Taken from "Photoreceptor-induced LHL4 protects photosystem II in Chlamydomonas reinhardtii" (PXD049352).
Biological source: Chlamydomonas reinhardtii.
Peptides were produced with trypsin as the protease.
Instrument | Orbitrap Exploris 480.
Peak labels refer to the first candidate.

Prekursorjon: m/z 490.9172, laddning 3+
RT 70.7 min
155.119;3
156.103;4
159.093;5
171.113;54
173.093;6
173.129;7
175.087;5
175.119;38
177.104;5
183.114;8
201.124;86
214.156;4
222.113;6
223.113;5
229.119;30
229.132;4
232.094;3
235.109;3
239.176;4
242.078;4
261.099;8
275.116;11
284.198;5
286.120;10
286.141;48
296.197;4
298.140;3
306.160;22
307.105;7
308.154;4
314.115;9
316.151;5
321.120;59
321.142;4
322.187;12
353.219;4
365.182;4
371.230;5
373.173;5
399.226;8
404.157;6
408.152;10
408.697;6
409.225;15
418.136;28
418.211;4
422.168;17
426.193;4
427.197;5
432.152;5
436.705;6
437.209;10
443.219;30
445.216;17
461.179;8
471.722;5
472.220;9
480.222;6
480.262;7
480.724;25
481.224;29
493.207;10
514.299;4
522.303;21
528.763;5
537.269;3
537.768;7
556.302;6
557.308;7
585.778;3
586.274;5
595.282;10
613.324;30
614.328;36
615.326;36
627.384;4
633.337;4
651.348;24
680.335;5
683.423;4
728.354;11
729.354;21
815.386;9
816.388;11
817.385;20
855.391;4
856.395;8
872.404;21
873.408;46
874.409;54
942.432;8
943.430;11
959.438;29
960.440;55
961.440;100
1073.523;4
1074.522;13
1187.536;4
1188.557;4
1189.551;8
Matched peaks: y1 175.119; y2 306.160; y3 443.219; y3(2+) 222.113; y4 556.302; y5 613.324; y6 728.354; y7 815.386; y8 872.404; y8(2+) 436.705; y9 959.438; y9(2+) 480.222; b2 171.113; b3 284.198; b4 399.226; y3-17 426.193; a4 371.230; internal SGS 232.094; internal GLD 286.141; internal DLS-18 298.140; internal DLS 316.151; internal DLSG 373.173
Putative peptide: LGLDLSGSDGIHMR
Certainty: 99%
Precursor error: +0.1 ppm
Share of listed intensity explained: 25%
Taxon: Chlamydomonas reinhardtii
Order taken from the database: L1-G2